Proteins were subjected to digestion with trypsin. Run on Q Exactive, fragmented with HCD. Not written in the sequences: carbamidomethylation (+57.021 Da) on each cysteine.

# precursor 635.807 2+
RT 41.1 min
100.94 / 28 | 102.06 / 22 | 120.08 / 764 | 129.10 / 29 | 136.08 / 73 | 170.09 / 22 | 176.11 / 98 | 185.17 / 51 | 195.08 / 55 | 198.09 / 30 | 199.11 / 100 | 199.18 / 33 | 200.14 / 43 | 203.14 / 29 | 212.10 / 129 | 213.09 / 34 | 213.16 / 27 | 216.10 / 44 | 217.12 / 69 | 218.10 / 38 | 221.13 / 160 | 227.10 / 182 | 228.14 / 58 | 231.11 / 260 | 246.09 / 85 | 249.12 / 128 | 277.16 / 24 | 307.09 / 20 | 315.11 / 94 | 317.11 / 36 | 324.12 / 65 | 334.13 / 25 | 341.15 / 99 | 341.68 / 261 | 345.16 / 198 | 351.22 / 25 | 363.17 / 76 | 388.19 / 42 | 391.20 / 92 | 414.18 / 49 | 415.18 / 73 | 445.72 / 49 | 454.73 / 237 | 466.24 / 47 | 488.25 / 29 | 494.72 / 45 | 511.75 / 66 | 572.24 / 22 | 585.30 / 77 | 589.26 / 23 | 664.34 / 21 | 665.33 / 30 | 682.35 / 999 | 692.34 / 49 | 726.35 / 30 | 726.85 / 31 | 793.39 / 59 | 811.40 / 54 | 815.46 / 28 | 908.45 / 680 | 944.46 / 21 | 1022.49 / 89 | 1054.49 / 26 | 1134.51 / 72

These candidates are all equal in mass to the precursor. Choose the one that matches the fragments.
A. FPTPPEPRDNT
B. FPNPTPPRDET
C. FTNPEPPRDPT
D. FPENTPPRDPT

C, FTNPEPPRDPT.

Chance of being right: 99%
What each peak is:
| m/z | ion |
|---|---|
| 682.35 | y6 |
| 120.08 | imm. F |
| 908.45 | y8 |
| 341.68 | y6²⁺ |
| 231.11 | b2-H2O |
| 454.73 | y8²⁺ |
| 345.16 | b3-H2O |
| 227.10 | int PE |
| 221.13 | a2 |
| 212.10 | int NP |
| 249.12 | b2 |
| 199.11 | y2-H2O |
| 341.15 | int NPE |
| 1022.49 | y9 |
| 585.30 | y5 |
| 363.17 | b3 |
| 217.12 | y2 |
| 511.75 | y9²⁺ |
| 793.39 | y7-H2O |
| 811.40 | y7 |
| 692.34 | int PEPPRD |
| 445.72 | y8-H2O²⁺ |
| 466.24 | int PPRD |
| 216.10 | int TN |
| 213.09 | int DP |
| 665.33 | y6-NH3 |
| 198.09 | int TN-H2O |
| 488.25 | y4 |
| 351.22 | int PPR |
| 589.26 | b5 |
| 102.06 | y1-H2O |
| 572.24 | b5-NH3 |
| 664.34 | y6-H2O |